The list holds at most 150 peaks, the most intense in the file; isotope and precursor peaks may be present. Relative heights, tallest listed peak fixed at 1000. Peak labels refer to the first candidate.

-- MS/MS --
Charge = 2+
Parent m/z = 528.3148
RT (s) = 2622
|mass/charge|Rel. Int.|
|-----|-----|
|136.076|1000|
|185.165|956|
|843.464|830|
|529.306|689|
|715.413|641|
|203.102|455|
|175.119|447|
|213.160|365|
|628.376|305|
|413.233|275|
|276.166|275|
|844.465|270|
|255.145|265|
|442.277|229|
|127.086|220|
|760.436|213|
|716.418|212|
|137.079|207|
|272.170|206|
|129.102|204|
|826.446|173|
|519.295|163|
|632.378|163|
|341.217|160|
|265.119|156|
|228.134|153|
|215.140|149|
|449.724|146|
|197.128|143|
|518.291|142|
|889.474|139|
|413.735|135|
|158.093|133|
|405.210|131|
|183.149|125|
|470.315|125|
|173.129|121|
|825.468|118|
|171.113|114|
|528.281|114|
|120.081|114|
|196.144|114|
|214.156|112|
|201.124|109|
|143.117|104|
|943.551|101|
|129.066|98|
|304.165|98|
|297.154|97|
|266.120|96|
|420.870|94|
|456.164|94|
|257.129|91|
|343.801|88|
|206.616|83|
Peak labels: 175.12 y1, 272.17 y2, 442.28 y4, 628.38 y6, 715.41 y7, 843.46 y8, 213.16 b2, 341.22 b3, 158.09 y1-NH3, 255.15 y2-NH3, 826.45 y8-NH3, 413.23 y8-H2O 2+, 185.17 a2, 143.12 internal-GL-CO, 171.11 internal-GL, 228.13 internal-VQ, 413.74 y8-H2O 2+ iso1, 716.42 y7 iso1, 844.47 y8 iso1
ID: IVQSVSGLPR
Probability: 0.99
Elemental formula: C46H82N14O14
Precursor error: +1.5 ppm
Share of listed intensity explained: 48%
Cleavages seen: 6 of 9
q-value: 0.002
Protein: Dynein axonemal heavy chain 7 (PTSG_07966, F2UGU8)
Protein positions: 553-562
Order taken from the database: I1-V2, V5-S6, G7-L8

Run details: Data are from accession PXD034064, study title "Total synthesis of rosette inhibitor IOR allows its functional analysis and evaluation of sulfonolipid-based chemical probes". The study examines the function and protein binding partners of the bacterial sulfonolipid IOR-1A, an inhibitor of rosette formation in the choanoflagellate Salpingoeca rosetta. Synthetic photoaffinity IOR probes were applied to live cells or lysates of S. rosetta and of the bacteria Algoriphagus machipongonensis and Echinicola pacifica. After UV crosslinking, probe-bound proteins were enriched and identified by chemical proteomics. Digestion: trypsin.